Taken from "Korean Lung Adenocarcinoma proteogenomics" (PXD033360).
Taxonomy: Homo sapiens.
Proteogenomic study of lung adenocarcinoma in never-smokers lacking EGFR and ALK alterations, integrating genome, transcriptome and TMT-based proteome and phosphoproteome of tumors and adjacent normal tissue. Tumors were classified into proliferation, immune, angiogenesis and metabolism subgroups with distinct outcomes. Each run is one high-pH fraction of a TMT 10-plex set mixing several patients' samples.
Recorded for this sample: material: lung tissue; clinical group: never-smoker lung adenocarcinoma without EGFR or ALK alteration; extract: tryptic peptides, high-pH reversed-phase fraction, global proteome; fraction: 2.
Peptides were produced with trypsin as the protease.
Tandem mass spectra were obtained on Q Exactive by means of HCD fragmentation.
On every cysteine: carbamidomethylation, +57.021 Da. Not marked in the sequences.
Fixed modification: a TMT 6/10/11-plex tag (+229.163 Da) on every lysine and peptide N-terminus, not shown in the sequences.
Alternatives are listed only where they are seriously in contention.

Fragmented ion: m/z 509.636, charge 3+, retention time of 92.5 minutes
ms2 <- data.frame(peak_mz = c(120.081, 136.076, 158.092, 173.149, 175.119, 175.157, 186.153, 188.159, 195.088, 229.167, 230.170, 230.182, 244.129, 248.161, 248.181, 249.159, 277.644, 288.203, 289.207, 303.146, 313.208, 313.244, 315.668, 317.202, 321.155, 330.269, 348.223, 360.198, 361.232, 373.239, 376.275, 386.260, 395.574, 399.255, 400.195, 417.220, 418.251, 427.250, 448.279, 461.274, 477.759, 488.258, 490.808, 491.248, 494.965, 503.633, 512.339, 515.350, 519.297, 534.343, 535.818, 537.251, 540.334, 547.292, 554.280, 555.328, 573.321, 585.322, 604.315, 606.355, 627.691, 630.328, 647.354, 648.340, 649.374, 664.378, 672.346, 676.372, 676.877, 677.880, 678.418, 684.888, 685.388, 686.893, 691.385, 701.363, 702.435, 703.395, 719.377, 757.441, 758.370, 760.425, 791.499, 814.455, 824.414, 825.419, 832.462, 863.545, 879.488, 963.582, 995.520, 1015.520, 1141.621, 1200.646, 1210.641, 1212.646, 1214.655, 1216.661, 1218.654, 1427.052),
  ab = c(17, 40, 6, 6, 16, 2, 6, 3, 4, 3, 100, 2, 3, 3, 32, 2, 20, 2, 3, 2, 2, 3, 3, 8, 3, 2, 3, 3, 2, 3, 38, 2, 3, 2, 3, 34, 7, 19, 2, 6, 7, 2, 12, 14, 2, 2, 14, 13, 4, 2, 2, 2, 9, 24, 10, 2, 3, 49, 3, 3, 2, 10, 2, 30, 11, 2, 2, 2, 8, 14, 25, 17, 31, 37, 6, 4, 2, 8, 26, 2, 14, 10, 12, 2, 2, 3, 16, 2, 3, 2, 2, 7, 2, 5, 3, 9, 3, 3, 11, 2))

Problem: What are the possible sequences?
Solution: STETALYRK
P(correct): 0.99

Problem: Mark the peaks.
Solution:
imm(Y) 136.076
whole tag 230.170
a1 289.207
b1 317.202
y3++ 348.223
y1 376.275
b2 418.251
y6++ 490.808
precursor-H2O+++ 503.633
y2-NH3 515.350
a3 519.297
b3 547.292
y7++ 555.328
b4-H2O 630.328
b4 648.340
y3-NH3 678.418
a5 691.385
b5-H2O 701.363
b5 719.377
y4-NH3 791.499
b6-H2O 814.455
b6 832.462
y6-NH3 963.582
b7 995.520
Probably co-isolated: M(ox)NLYGFHGGQR, 3+, precursor 508.93. Ions: y1 175.119, y3 360.198, y4 417.220, b2 491.248, y5 554.280, y7 758.370, b5 824.414